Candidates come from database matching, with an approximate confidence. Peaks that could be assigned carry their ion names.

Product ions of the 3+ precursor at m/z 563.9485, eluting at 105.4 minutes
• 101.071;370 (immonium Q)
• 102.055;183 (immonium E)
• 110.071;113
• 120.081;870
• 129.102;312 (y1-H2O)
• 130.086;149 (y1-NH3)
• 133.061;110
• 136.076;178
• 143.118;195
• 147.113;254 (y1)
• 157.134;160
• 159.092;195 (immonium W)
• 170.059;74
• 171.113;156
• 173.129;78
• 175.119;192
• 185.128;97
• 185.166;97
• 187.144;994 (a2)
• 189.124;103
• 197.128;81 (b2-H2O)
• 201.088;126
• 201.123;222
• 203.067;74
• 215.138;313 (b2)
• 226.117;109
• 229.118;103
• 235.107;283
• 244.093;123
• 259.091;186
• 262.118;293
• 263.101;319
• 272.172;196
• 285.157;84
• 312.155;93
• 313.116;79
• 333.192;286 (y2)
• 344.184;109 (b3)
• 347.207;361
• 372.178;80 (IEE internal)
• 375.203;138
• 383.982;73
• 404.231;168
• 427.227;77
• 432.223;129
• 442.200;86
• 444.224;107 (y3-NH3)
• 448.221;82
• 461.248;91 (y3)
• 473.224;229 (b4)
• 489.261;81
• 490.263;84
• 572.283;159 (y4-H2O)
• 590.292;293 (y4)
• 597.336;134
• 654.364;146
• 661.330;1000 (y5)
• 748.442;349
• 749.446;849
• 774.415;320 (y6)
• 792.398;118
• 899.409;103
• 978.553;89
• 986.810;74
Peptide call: TIEELSDQLAEQWK
Confidence in the match: 99%
Other possibilities: -
Elemental formula: C74H116N18O27; Precursor mass error: -1.2 ppm; Explained intensity: 41%; Bond coverage: 9 of 13; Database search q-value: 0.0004; Measured neutral mass: 1688.824 Da; Order taken from the database: T1-I2, L5-Q8

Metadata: Proteolytic enzyme: trypsin. Run on Orbitrap Exploris 480, fragmented with HCD.